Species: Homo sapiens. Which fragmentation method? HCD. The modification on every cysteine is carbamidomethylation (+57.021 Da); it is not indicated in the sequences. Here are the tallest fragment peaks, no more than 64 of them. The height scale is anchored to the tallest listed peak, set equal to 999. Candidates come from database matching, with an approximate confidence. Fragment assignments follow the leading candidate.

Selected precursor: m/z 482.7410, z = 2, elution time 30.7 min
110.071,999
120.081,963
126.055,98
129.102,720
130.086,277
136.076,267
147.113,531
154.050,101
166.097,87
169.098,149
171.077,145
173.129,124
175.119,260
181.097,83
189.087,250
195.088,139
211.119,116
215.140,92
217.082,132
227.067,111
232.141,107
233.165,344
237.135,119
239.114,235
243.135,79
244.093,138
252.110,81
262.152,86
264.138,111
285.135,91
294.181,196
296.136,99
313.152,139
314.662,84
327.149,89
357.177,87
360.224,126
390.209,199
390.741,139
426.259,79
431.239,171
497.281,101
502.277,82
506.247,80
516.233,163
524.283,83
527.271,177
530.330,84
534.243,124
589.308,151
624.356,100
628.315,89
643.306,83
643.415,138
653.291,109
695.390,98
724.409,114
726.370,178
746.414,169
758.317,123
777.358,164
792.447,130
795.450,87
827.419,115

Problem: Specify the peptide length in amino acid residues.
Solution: Its length is 8 residues.

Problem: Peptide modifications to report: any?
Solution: No modifications to list.

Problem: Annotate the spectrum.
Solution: 147.113 y1 +K, 294.181 y2 +F, 431.239 y3 +H, 502.277 y4 +A, 589.308 y5 +S, 726.370 y6 +H, 827.419 y7 +T, 239.114 b2 +HT, 534.243 b5 +HSA, 129.102 y1-H2O, 130.086 y1-NH3, 516.233 b5-H2O, 653.291 b6-H2O, 327.149 b6-H2O²⁺, 211.119 a2, 506.247 a5, 285.135 internal HF, 296.136 internal HSA, 110.071 imm H, 120.081 imm F

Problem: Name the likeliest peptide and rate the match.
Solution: HTHSAHFK (prob. 0.99)

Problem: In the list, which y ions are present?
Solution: y1, y2, y3, y4, y5, y6 and y7.

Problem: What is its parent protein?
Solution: Amine oxidase [copper-containing] 3 (AOC3, Q16853), residues 520 to 527.

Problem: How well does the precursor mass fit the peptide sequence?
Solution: The calculated m/z is 482.7410, so the error is -0.1 ppm.